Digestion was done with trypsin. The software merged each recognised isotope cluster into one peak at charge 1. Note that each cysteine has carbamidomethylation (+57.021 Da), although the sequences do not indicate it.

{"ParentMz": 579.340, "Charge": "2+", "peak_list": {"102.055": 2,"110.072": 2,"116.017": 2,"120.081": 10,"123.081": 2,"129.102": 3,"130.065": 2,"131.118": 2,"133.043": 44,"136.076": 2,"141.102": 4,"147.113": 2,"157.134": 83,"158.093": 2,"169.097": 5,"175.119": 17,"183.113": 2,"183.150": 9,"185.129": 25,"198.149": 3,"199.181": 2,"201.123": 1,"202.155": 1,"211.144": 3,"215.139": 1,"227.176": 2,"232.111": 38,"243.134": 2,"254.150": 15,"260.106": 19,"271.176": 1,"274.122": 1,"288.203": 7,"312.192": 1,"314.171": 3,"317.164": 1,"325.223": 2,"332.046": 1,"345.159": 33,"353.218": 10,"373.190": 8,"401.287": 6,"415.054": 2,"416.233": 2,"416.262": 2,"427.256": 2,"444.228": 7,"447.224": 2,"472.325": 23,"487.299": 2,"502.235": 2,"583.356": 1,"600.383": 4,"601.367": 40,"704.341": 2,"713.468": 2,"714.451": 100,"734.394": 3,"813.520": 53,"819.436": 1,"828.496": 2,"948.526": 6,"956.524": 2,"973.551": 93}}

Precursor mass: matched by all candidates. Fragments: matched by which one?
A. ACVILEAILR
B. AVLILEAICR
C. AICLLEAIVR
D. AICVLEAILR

D

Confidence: 0.99
Peak identities: 102.055 imm. E | 133.043 imm. C(cam) | 157.134 a2+ | 158.093 y1-NH3+ | 175.119 y1+ | 185.129 b2+ | 199.181 internal IL-CO | 215.139 internal LE-CO | 227.176 internal IL | 232.111 internal CV-CO | 243.134 internal LE | 260.106 internal CV | 271.176 y2-NH3+ | 274.122 internal IC | 288.203 y2+ | 314.171 internal LEA | 317.164 a3+ | 345.159 b3+ | 373.190 internal ICV | 401.287 y3+ | 416.233 a4+ | 427.256 internal LEAI | 444.228 b4+ | 472.325 y4+ | 502.235 internal CVLE | 583.356 y5-H2O+ | 601.367 y5+ | 714.451 y6+ | 813.520 y7+ | 956.524 y8-NH3+ | 973.551 y8+